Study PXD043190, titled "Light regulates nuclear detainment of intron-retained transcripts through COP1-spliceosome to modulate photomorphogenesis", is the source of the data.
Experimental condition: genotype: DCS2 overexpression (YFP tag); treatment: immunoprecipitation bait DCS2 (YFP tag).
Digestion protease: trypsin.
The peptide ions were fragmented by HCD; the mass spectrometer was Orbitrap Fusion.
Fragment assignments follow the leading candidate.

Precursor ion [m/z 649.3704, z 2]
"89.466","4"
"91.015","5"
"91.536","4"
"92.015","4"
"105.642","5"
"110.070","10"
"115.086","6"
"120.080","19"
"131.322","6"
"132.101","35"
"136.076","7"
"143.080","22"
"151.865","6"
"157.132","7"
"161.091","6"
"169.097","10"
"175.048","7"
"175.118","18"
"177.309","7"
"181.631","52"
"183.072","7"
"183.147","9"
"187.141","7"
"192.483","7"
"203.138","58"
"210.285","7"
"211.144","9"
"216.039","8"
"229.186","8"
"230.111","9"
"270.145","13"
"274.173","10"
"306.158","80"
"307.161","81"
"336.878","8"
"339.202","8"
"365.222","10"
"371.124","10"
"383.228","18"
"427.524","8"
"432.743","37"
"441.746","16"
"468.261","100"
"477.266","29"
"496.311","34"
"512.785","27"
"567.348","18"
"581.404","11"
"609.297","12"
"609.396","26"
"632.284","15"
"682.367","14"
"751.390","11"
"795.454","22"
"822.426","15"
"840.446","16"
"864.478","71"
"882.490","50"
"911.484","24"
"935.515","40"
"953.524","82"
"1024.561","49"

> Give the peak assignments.
132.10 y1 +L | 203.14 y2 +A | 274.17 y3 +A | 211.14 b2 +IP | 383.23 b4 +AT | 496.31 b5 +L | 609.40 b6 +I | 795.45 b8 +AD | 882.49 b9 +S | 953.52 b10 +A | 1024.56 b11 +A | 864.48 b9-H2O | 935.52 b10-H2O | 183.15 a2 | 230.11 int. SAA | 270.15 int. PAT | 567.35 int. PATLIA

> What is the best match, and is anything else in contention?
IPATLIADSAAAAL, probability 99%

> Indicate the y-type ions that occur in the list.
y1, y2 and y3.